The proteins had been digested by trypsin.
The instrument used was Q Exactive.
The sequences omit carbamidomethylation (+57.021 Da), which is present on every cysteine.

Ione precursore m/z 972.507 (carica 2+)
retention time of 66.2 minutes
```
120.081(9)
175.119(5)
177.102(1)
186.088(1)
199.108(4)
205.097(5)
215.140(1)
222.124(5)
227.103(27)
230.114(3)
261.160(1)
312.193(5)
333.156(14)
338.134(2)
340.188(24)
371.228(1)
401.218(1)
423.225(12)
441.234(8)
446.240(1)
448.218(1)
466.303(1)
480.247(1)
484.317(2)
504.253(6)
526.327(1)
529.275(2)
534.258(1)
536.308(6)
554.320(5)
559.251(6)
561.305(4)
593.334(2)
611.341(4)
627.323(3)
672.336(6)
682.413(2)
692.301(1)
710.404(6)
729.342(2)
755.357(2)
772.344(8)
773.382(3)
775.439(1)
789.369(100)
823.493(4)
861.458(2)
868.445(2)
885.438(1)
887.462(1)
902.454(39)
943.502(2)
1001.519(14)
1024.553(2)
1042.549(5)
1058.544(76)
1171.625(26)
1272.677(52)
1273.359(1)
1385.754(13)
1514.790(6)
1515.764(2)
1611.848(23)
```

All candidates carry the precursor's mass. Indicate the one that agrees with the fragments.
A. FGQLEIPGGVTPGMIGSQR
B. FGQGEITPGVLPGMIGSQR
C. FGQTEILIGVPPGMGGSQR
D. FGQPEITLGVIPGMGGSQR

Pick D, FGQPEITLGVIPGMGGSQR. b and y ions with a match: 5 for A, 4 for B, 7 for C and 17 for D.

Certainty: 99%
Fragment ions: 120.081 -> Imm-F; 175.119 -> y1; 177.102 -> a2; 186.088 -> int. GQ; 199.108 -> int. PE-CO; 205.097 -> b2; 215.140 -> int. IT; 227.103 -> int. PE; 333.156 -> b3; 340.188 -> int. PEI; 371.228 -> int. TLGV; 441.234 -> int. PEIT; 504.253 -> y5; 554.320 -> int. PEITL; 559.251 -> b5; 611.341 -> int. PEITLG; 672.336 -> b6; 772.344 -> y8-NH3; 773.382 -> b7; 789.369 -> y8; 861.458 -> y17-H2O²⁺; 902.454 -> y9; 1001.519 -> y10; 1024.553 -> b10-H2O; 1042.549 -> b10; 1058.544 -> y11; 1171.625 -> y12; 1272.677 -> y13; 1385.754 -> y14; 1514.790 -> y15; 1611.848 -> y16